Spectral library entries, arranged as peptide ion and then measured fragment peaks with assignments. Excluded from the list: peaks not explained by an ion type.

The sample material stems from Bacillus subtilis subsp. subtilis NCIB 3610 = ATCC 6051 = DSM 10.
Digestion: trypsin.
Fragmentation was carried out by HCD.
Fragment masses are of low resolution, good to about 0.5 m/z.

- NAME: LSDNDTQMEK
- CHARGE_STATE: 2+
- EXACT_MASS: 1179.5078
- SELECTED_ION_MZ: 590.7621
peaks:
201.0:37 [b2]
276.2:39 [y2]
316.2:14 [b3]
389.1:17 [y3-H2O]
407.1:32 [y3]
535.2:13 [y4]
581.7:14 [precursor-H2O^2+]
636.1:35 [y5]
751.3:16 [y6]
865.2:41 [y7]
866.2:11 [y7 iso1]
963.3:11 [y8-NH3]
980.4:76 [y8]
981.5:23 [y8 iso1]
1050.3:19 [y9-NH3]
1067.4:100 [y9]
1068.4:34 [y9 iso1]
Estimated confidence: 99%